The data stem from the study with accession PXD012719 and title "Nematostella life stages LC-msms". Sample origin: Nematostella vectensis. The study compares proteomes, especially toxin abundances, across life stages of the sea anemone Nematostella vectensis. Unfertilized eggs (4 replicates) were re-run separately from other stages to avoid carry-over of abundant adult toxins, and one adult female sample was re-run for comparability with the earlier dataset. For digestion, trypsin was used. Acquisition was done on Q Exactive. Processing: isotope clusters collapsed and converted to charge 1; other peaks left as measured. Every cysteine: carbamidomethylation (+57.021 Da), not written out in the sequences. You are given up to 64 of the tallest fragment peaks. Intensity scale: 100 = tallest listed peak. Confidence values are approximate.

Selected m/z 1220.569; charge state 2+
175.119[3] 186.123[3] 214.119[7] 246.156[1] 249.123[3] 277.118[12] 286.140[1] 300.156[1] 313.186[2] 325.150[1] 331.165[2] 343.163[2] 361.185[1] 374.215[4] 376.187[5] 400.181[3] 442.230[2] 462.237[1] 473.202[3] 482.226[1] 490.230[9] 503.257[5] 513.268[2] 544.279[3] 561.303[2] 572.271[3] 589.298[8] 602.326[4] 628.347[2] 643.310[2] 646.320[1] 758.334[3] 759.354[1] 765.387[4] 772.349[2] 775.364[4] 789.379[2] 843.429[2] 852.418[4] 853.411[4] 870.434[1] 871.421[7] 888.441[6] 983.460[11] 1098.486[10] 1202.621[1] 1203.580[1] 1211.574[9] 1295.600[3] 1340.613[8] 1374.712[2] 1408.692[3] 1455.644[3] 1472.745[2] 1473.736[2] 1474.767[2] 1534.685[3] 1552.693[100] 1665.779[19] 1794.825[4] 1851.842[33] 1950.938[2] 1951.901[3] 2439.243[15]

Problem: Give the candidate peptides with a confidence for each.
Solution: FEVNVGELPDEIDMSYVEQAR
Probability correct: 0.99
Alternative assignments: n/a

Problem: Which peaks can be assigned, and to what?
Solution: 175.119 = y1; 246.156 = y2; 374.215 = y3; 503.257 = y4; 602.326 = y5; 765.387 = y6; 852.418 = y7; 983.460 = y8; 1098.486 = y9; 1211.574 = y10; 1340.613 = y11; 1455.644 = y12; 1552.693 = y13; 1665.779 = y14; 1794.825 = y15; 1851.842 = y16; 277.118 = b2; 376.187 = b3; 490.230 = b4; 589.298 = b5; 646.320 = b6; 775.364 = b7; 888.441 = b8; 1534.685 = y13-H2O; 473.202 = b4-NH3; 572.271 = b5-NH3; 758.334 = b7-NH3; 870.434 = b8-H2O; 871.421 = b8-NH3; 249.123 = a2; 462.237 = a4; 561.303 = a5; 186.123 = int. VN-CO; 214.119 = int. VN; 286.140 = int. VGE; 300.156 = int. GEL; 313.186 = int. VNV; 325.150 = int. EVN-H2O; 343.163 = int. EVN; 400.181 = int. NVGE; 442.230 = int. EVNV

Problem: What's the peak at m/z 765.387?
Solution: m/z 765.387 represents y6, namely the last 6 residues (YVEQAR), charge 1+.

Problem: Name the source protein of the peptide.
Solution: RNA helicase (NEMVEDRAFT_v1g236766, A7RYW1), residues 409 to 429.